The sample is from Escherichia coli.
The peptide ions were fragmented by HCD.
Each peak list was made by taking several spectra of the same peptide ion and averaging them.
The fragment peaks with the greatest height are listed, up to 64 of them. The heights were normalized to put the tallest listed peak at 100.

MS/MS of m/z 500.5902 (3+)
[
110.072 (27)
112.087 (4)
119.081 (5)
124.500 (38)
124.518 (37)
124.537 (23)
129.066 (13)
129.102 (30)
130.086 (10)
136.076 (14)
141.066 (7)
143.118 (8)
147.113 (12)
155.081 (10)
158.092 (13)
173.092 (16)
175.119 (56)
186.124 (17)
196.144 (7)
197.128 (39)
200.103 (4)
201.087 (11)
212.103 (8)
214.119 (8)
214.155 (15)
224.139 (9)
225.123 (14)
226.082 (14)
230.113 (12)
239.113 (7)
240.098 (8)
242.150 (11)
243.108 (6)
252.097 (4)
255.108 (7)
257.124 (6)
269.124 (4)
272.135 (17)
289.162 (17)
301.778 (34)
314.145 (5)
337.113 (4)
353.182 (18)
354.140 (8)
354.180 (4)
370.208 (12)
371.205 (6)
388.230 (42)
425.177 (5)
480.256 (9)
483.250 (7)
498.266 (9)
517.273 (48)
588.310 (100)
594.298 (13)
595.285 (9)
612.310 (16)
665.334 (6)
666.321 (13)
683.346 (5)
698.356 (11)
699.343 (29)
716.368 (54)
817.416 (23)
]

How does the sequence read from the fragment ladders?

The precursor at m/z 500.5902 with charge 3+ has a neutral mass of 1498.749 Da.

y-ion ladder, read starting at the C-terminus, from H2O plus a proton (19.018):
y1 175.119: +156.101 = R
y2 289.162: +114.043 = N
y3 388.230: +99.068 = V
y4 517.273: +129.043 = E
y5 588.310: +71.037 = A
y6 716.368: +128.058 = Q
y7 817.416: +101.048 = T
Delta mass, final y ion to intact peptide (MH+): 682.34 = a gap of unknown composition

b series, N-terminal residue first, counted from a proton (1.007):
b2 242.150: +241.143 = a gap that could be L/I + Q
b3 370.208: +128.058 = Q
b4 498.266: +128.058 = Q
b5 612.310: +114.044 = N
b6 683.346: +71.036 = A

So far the sequence reads [241.143]QQNATQAEVNR, with masses in place of the unread parts.

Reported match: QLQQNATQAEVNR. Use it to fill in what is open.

241.143 = QL (calculated 241.143)
The whole peptide comes to 1498.749 Da, against 1498.749 measured.

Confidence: 99%
Fragment annotation: 175.119 [y1] | 289.162 [y2] | 388.230 [y3] | 517.273 [y4] | 588.310 [y5] | 716.368 [y6] | 817.416 [y7] | 242.150 [b2] | 370.208 [b3] | 498.266 [b4] | 612.310 [b5] | 683.346 [b6] | 158.092 [y1-NH3] | 272.135 [y2-NH3] | 371.205 [y3-NH3] | 698.356 [y6-H2O] | 699.343 [y6-NH3] | 224.139 [b2-H2O] | 225.123 [b2-NH3] | 353.182 [b3-NH3] | 480.256 [b4-H2O] | 594.298 [b5-H2O] | 595.285 [b5-NH3] | 665.334 [b6-H2O] | 666.321 [b6-NH3] | 214.155 [a2] | 155.081 [int AT-H2O] | 173.092 [int AT] | 186.124 [int VN-CO] | 200.103 [int QA] | 201.087 [int AE] | 212.103 [int TQ-H2O] | 214.119 [int VN] | 230.113 [int TQ] | 243.108 [int QN] | 257.124 [int QQ] | 314.145 [int QNA] | 112.087 [immonium R-NH3] | 354.180 [b3-NH3 13C]